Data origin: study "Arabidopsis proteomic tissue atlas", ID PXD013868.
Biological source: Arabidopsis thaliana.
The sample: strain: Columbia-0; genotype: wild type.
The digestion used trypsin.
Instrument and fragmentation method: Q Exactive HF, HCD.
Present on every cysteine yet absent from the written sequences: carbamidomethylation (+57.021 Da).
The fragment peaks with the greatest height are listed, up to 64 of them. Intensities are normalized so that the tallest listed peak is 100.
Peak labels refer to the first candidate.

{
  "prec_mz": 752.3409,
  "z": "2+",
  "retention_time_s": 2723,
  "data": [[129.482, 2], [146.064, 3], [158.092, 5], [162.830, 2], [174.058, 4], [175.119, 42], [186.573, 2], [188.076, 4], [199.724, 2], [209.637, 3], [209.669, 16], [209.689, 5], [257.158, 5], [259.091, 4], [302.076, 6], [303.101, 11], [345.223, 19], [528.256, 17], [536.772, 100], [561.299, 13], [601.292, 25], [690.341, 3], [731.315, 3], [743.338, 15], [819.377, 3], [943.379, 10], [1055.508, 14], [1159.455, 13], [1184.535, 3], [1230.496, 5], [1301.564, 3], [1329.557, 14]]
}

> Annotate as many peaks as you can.
175.119 y1, 345.223 y3, 561.299 y5, 690.341 y6, 819.377 y7, 536.772 y9^2, 601.292 y10^2, 174.058 b1, 303.101 b2, 943.379 b7, 1159.455 b9, 1230.496 b10, 1329.557 b11, 158.092 y1-17, 257.158 y2-17, 1055.508 y9-17, 528.256 y9-17^2, 146.064 a1, 1301.564 a11, 743.338 precursor-18^2, 259.091 int(EE)

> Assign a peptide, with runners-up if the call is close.
(ac)-MEEPREESEAVR (99%)

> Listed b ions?
b1, b2, b7, b9, b10 and b11.

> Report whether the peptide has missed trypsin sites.
Number missed: 1, directly after R5.

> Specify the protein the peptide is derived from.
Dentin sialophosphoprotein-like protein (T5N23_120, Q9M1S4), residues 1 to 12 (not unique: other genes encoding it, 2).